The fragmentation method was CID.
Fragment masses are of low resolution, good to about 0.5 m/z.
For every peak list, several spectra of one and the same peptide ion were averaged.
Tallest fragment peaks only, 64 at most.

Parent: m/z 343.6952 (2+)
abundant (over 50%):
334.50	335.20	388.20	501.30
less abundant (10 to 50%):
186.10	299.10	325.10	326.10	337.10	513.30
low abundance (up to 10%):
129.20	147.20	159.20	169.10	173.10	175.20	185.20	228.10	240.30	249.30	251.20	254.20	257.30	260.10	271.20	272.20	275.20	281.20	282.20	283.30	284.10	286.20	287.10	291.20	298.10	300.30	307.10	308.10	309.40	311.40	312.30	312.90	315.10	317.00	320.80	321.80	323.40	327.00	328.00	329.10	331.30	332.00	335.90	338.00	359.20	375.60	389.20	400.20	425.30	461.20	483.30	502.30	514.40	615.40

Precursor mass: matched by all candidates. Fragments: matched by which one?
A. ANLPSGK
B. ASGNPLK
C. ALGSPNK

Answer: A

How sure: 0.99
Fragment ions: y1 147.20, b2-NH3 169.10, b2 186.10, a3 271.20, b3-H2O 281.20, y3 291.20, b3 299.10, parent-H2O++ 334.50, y4 388.20, y4 iso1 389.20, y5 501.30, y5 iso1 502.30, y6 615.40